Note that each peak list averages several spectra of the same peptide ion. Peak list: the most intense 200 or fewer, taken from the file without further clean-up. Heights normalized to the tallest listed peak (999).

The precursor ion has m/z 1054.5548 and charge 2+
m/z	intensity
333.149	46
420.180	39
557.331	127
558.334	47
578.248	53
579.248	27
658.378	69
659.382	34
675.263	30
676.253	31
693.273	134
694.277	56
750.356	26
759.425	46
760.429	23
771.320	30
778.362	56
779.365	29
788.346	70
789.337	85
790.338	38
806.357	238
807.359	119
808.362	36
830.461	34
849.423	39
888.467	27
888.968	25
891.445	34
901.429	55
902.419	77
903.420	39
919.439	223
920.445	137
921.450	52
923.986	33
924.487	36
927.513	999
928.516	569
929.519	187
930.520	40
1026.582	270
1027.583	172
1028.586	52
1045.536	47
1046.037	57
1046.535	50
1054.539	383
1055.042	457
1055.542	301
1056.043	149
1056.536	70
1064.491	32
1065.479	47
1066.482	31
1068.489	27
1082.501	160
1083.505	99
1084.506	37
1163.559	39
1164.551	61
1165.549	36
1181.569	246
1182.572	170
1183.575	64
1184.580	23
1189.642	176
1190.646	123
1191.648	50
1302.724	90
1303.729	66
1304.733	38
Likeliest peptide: NFASGTDILYVPATTPLATR, probability 99%
PTMs: none
Monoisotopic mass: 2107.0950 Da
Intensity explained: 98%
Stretches of unproven order: N1-F2, G5-T6, P16-R20
Fragment assignments: y_5 (557.33), y_6 (658.38), y_7 (759.43), y_8 (830.46), y_9 (927.51), y_10 (1026.58), y_11 (1189.64), y_12 (1302.72), y_17(2+) (888.47), y_18(2+) (923.99), b_3 (333.15), b_4 (420.18), b_6 (578.25), b_7 (693.27), b_8 (806.36), b_9 (919.44), b_10 (1082.50), b_11 (1181.57), b_7-H2O (675.26), b_7-NH3 (676.25), b_8-H2O (788.35), b_8-NH3 (789.34), b_9-H2O (901.43), b_9-NH3 (902.42), b_10-H2O (1064.49), b_10-NH3 (1065.48), b_11-H2O (1163.56), b_11-NH3 (1164.55), a_8 (778.36), a_9 (891.45), precursor-H2O(2+) (1045.54), precursor(2+) (1054.54), y_5 isotope (558.33), b_6 isotope (579.25), y_6 isotope (659.38), b_7 isotope (694.28), y_7 isotope (760.43), a_8 isotope (779.37), b_8-NH3 isotope (790.34), b_8 isotope (807.36), b_8 2nd isotope (808.36), y_17(2+) isotope (888.97), b_9-NH3 isotope (903.42), b_9 isotope (920.45), b_9 2nd isotope (921.45), y_18(2+) isotope (924.49), y_9 isotope (928.52), y_9 2nd isotope (929.52), y_9 3rd isotope (930.52), y_10 isotope (1027.58), y_10 2nd isotope (1028.59), precursor-H2O(2+) isotope (1046.04), precursor-H2O(2+) 2nd isotope (1046.54), precursor(2+) isotope (1055.04), precursor(2+) 2nd isotope (1055.54), precursor(2+) 3rd isotope (1056.04), b_10-NH3 isotope (1066.48), b_10 isotope (1083.51), b_10 2nd isotope (1084.51), b_11-NH3 isotope (1165.55), b_11 isotope (1182.57), b_11 2nd isotope (1183.58), b_11 3rd isotope (1184.58), y_11 isotope (1190.65), y_11 2nd isotope (1191.65), y_12 isotope (1303.73), y_12 2nd isotope (1304.73)

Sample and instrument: This sample is of Zea mays origin. Spectra were acquired by CID fragmentation.